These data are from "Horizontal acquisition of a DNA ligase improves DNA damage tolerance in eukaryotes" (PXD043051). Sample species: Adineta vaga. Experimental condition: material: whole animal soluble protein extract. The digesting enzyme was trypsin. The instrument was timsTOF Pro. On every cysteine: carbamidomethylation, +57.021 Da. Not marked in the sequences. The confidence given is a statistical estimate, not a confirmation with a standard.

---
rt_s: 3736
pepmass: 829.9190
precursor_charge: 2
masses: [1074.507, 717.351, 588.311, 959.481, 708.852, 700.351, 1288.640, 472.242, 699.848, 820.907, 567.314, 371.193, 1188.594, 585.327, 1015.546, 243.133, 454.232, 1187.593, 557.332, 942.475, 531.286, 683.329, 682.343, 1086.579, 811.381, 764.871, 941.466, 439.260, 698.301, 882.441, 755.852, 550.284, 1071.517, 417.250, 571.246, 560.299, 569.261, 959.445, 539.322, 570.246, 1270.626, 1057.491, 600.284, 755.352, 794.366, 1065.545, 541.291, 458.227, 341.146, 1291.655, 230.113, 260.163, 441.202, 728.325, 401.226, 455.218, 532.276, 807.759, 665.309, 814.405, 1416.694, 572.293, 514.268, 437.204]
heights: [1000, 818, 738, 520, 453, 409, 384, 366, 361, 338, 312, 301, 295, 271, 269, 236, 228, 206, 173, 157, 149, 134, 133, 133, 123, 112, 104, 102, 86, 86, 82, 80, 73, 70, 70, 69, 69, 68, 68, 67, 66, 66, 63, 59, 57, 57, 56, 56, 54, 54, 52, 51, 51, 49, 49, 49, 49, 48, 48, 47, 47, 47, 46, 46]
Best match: LEQTLDELEGNLER [0.50]; else LEQTLDEIEGNLER [0.50]
Neutral mass: 1657.823 Da
Matched peaks for the leading candidate: 1074.51 y9+, 717.35 y6+, 588.31 y5+, 959.48 y8+, 708.85 y12++, 700.35 b6+, 1288.64 y11+, 472.24 b4+, 699.85 y12-H2O++, 820.91 prec-H2O++, 567.31 b5-H2O+, 371.19 b3+, 1188.59 y10+ isotope, 585.33 b5+, 243.13 b2+, 454.23 b4-H2O+, 1187.59 y10+, 557.33 a5+, 942.48 b8+, 531.29 y4+, 683.33 b6-NH3+, 682.34 b6-H2O+, 811.38 b7-H2O+, 764.87 y13-NH3++, 941.47 y8-H2O+, 1071.52 b9+, 417.25 y3+, 1270.63 y11-H2O+, 1057.49 y9-NH3+, 458.23 internal-QTLD, 230.11 internal-QT, 455.22 b4-NH3+, 1416.69 y12+, 514.27 y4-NH3+